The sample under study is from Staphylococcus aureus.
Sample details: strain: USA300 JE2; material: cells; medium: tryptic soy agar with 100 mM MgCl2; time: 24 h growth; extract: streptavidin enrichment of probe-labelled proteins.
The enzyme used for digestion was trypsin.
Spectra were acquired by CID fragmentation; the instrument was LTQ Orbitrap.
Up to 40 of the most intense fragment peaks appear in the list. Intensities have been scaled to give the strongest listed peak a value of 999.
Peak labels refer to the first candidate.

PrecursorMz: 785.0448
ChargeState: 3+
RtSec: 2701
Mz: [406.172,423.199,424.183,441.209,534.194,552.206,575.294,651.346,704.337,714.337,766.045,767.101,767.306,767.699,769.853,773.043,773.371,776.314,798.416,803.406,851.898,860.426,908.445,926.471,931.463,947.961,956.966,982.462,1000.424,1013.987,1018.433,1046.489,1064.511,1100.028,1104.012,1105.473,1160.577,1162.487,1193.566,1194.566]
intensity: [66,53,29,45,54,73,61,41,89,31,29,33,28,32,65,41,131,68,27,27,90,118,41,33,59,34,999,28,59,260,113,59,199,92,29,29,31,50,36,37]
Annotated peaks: [(575.294, "y5"), (704.337, "y6"), (803.406, "y7"), (860.426, "y8"), (931.463, "y9"), (1046.489, "y10"), (1193.566, "y11"), (714.337, "y13²⁺"), (851.898, "y15²⁺"), (908.445, "y16²⁺"), (956.966, "y17²⁺"), (1013.987, "y18²⁺"), (1064.511, "y19²⁺"), (1100.028, "y20²⁺"), (766.045, "y21³⁺"), (441.209, "b5"), (651.346, "b7"), (798.416, "b8"), (926.471, "b9"), (1160.577, "b11"), (1104.012, "b21²⁺"), (769.853, "y14-NH3²⁺"), (947.961, "y17-H2O²⁺"), (423.199, "b5-H2O"), (424.183, "b5-NH3"), (1194.566, "y11 isotope")]
Leading candidate: GPATNPLFQSFFDAGVEAGYHK
Confidence: 0.99
PTMs: none
Formula: C109H153N27O32
Calculated monoisotopic mass: 2352.1175 Da
Intensity explained: 76%
Bonds covered: 17 of 21
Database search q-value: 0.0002
Species: Staphylococcus aureus
Precursor neutral mass: 2352.113 Da
Stretches of unproven order: S10-F11, A18-H21